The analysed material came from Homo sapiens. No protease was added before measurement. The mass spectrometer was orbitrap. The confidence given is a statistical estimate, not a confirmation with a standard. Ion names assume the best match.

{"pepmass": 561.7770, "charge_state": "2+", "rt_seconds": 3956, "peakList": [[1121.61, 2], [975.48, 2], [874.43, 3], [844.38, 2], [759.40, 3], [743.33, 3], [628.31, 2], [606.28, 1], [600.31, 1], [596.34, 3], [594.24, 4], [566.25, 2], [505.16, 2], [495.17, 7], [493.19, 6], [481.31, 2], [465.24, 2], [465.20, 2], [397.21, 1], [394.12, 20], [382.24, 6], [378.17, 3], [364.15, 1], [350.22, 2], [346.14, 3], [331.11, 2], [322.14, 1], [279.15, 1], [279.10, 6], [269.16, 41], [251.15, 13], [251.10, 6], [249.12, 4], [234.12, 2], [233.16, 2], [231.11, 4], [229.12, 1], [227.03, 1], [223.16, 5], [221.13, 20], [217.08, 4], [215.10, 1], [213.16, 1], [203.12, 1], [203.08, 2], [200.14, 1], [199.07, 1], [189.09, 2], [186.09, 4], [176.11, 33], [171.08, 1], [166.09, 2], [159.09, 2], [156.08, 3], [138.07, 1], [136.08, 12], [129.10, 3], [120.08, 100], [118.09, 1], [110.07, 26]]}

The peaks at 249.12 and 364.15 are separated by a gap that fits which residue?
Taking the difference yields 115.03, in agreement with aspartate (D), residue mass 115.03.

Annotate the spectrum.
269.16: y2 | 382.24: y3 | 481.31: y4 | 596.34: y5 | 759.40: y6 | 874.43: y7 | 975.48: y8 | 249.12: b2 | 364.15: b3 | 251.15: y2-H2O | 231.11: b2-H2O | 346.14: b3-H2O | 221.13: a2 | 189.09: internal TD-CO | 199.07: internal TD-H2O | 213.16: internal VI | 215.10: internal DV | 217.08: internal TD | 251.10: internal DY-CO | 279.10: internal DY | 350.22: internal VIH | 378.17: internal YDV | 394.12: internal DYD | 465.24: internal DVIH | 493.19: internal DYDV | 495.17: internal TDYD | 110.07: Imm-H | 120.08: Imm-F | 136.08: Imm-Y

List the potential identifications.
FTDYDVIHL - 0.99

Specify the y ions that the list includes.
y2, y3, y4, y5, y6, y7 and y8.

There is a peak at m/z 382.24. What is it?
The ion y3 accounts for m/z 382.24: the last 3 residues (IHL), charge 1+.

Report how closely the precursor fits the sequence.
Using the theoretical m/z of 561.7769, one obtains an error of +0.1 ppm.